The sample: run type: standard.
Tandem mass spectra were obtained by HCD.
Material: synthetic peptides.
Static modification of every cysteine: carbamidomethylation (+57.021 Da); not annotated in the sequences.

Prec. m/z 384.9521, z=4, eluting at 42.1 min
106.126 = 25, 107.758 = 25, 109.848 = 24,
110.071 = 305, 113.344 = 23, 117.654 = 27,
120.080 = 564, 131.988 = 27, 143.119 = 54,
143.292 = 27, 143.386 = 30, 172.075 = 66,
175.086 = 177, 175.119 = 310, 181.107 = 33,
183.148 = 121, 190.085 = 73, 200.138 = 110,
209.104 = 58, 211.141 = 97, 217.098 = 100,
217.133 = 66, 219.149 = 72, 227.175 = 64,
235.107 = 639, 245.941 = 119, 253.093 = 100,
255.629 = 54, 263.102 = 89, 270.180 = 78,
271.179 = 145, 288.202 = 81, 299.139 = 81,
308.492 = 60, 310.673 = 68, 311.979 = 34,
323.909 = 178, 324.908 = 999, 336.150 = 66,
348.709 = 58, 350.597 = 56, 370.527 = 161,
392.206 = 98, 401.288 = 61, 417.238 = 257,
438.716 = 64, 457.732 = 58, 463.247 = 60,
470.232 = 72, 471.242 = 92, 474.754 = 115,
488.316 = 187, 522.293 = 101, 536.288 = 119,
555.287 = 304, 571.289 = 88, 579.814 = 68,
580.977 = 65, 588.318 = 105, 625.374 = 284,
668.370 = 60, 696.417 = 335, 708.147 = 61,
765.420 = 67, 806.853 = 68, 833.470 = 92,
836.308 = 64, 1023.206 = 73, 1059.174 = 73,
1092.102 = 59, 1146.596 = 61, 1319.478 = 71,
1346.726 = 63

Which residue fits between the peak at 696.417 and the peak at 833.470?
They sit 137.053 apart, and that matches histidine (H) (residue mass 137.059).

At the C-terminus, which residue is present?
That is arginine (R).

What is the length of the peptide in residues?
Peptide length = 13 residues.

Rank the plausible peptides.
DFVNLDHAHSLLR
Estimated confidence: secure, 99%

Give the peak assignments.
a(2)+ = 235.107, imm(F) = 120.080, y(6)+ = 696.417, y(1)+ = 175.119, imm(H) = 110.071, y(5)+ = 625.374, y(7)++ = 417.238, y(4)+ = 488.316, y(2)-NH3+ = 271.179, y(8)++ = 474.754, y(10)++ = 588.318, y(9)-H2O++ = 522.293, internal DH = 253.093, y(7)+ = 833.470, b(2)+ = 263.102, b(5)-H2O+ = 571.289, y(2)+ = 288.202, y(10)-NH3++ = 579.814, internal LL = 227.175, y(3)+ = 401.288, y(6)++ = 348.709, internal HA = 209.104, internal HA-CO = 181.107

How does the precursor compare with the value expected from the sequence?
The calculated value is m/z 384.9534, and the resulting error is -3.4 ppm.

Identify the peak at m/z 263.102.
The peak at m/z 263.102 is b(2)+: the first 2 residues (DF), charge 1+.

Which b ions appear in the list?
b2.

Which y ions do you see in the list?
y1, y2, y3, y4, y5, y6, y7, y8 and y10.